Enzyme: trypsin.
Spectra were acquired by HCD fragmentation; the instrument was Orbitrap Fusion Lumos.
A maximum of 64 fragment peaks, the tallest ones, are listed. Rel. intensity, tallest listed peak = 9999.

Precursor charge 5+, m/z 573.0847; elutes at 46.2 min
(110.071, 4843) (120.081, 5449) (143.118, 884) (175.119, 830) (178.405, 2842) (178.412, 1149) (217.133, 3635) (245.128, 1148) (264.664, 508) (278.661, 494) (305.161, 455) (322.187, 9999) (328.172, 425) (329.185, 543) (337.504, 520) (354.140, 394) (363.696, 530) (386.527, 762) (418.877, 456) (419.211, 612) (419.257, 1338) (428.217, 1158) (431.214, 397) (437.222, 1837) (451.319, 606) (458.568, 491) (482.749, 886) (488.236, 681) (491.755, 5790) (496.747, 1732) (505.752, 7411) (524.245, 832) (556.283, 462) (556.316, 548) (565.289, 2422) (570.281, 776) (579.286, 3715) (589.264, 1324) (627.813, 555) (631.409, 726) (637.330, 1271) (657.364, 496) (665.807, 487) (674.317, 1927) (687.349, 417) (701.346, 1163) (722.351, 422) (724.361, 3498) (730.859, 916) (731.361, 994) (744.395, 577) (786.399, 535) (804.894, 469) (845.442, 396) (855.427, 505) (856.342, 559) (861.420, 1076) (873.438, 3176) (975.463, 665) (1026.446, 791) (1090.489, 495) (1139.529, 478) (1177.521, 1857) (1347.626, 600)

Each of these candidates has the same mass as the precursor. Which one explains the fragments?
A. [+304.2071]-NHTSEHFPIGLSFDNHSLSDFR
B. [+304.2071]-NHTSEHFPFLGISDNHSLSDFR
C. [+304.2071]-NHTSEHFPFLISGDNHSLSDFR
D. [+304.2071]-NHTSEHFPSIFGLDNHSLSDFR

[+304.2071]-NHTSEHFPFLGISDNHSLSDFR, labeled B.

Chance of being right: 99%
Identified fragments: y1 = 175.12; y2 = 322.19; y4 = 524.25; y5 = 637.33; y6 = 724.36; y7 = 861.42; y7^2+ = 431.21; y8 = 975.46; y8^2+ = 488.24; y9 = 1090.49; y10 = 1177.52; y10^2+ = 589.26; y12 = 1347.63; y12^2+ = 674.32; y13^2+ = 730.86; b1 = 419.26; b2 = 556.32; b2^2+ = 278.66; b3 = 657.36; b3^2+ = 329.19; b4 = 744.40; b5 = 873.44; b6^2+ = 505.75; b6^3+ = 337.50; b7^2+ = 579.29; b7^3+ = 386.53; b8^2+ = 627.81; b8^3+ = 418.88; b9^2+ = 701.35; b11^2+ = 786.40; y2-NH3 = 305.16; y12-NH3^2+ = 665.81; y13-NH3^2+ = 722.35; b4-H2O^2+ = 363.70; b5-H2O = 855.43; b5-H2O^2+ = 428.22; b6-H2O^2+ = 496.75; b7-H2O^2+ = 570.28; a5 = 845.44; int(FP-CO) = 217.13; int(FP) = 245.13; int(SEH) = 354.14; immonium H = 110.07; immonium F = 120.08; b8^3+ isotope = 419.21; y13^2+ isotope = 731.36